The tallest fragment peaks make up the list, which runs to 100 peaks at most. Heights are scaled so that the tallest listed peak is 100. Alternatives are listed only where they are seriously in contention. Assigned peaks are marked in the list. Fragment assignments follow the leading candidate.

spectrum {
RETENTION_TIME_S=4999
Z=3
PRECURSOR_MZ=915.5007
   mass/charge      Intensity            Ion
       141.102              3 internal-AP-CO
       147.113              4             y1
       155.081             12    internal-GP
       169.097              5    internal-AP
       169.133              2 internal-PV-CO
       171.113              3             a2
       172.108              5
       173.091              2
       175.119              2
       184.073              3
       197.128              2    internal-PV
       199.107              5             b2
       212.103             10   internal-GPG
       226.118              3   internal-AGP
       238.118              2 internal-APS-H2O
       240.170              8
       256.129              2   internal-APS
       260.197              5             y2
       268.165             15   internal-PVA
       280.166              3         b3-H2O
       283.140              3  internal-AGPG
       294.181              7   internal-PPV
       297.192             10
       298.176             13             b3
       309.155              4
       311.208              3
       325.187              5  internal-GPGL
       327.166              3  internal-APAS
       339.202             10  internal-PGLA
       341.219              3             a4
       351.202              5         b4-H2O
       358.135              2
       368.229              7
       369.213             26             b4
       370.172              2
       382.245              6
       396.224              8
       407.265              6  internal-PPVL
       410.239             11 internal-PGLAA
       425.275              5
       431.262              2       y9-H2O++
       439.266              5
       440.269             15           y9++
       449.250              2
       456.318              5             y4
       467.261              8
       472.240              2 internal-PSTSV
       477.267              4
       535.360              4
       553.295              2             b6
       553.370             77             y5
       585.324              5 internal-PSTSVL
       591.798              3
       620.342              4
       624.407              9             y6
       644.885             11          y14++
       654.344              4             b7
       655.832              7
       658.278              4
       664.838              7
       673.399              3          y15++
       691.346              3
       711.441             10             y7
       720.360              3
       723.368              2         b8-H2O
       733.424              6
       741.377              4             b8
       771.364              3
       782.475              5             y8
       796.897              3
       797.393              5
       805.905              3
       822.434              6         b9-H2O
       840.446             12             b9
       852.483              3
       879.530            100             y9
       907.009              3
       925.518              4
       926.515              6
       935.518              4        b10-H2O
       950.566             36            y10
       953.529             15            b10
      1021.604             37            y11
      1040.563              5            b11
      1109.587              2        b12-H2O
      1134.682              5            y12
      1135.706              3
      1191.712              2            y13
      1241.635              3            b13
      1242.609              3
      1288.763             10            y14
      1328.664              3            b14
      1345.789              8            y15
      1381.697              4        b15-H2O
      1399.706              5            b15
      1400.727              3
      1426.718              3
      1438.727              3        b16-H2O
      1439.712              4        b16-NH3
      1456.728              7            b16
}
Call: TPVAPSTSVLSSNSAGPGLAAPASAPPVLK (confidence 99%)
Molecular formula: C121H202N32O40 | Error: +1.7 ppm | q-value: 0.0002 | Species: Phaffia rhodozyma | Order not fixed by the main ion series: T1-P2, P5-S6, S12-N13, P27-V28

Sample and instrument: Sample source (organism): Phaffia rhodozyma. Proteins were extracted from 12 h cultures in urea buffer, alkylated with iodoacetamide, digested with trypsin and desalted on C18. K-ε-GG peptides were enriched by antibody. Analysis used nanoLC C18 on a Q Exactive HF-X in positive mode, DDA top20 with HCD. The enzyme used for digestion was trypsin. For these measurements the instrument was Q Exactive HF-X and fragmentation was done by HCD.